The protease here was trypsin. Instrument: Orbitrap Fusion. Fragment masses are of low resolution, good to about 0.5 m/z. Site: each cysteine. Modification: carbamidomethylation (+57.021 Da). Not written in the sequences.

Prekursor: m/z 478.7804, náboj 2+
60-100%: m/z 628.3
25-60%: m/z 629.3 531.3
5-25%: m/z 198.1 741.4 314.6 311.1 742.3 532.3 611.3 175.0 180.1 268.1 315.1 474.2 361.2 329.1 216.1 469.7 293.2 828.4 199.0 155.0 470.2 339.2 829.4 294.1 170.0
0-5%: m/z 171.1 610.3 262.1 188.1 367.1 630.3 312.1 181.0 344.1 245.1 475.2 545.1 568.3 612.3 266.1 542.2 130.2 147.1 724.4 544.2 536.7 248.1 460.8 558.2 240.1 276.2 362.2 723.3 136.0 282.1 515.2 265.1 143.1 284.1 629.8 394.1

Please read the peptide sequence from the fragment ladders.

Charge 2+ and m/z 478.7804 put the neutral mass of the precursor at 955.546 Da.

y ions in order from the C-terminus, measured from water plus a proton (19.018):
y1 175.0: +156.0 = R
y2 262.1: +87.1 = S
y3 361.2: +99.1 = V
y4 474.2: +113.0 = L/I
y5 531.3: +57.1 = G
y6 628.3: +97.0 = P
y7 741.4: +113.1 = L/I
y8 828.4: +87.0 = S
The gap from the last y ion to the whole peptide (MH+) is 128.2, which corresponds to K/Q

We read the b series from the N-terminus, starting from a proton (1.007):
b2 216.1: +215.1 = a gap that fits K/Q + S, or N + T (order open)
b3 329.1: +113.0 = L/I

Sequence matched: QSLPGLVSR (theoretical mass 955.545 Da). Telling L from I or K from Q takes more than these masses.

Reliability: 0.99
Fragment ions:
y1: 175.0
y2: 262.1
y3: 361.2
y4: 474.2
y5: 531.3
y5(2+): 266.1
y6: 628.3
y6(2+): 314.6
y7: 741.4
y8: 828.4
b2: 216.1
b3: 329.1
y2-NH3: 245.1
y3-NH3: 344.1
y6-H2O: 610.3
y6-NH3: 611.3
b2-H2O: 198.1
b3-H2O: 311.1
a2: 188.1
a6: 568.3
parent-H2O(2+): 469.7
y3 isotope: 362.2
y4 isotope: 475.2
y5 isotope: 532.3
y6-NH3 isotope: 612.3
y6 isotope: 629.3
y7 isotope: 742.3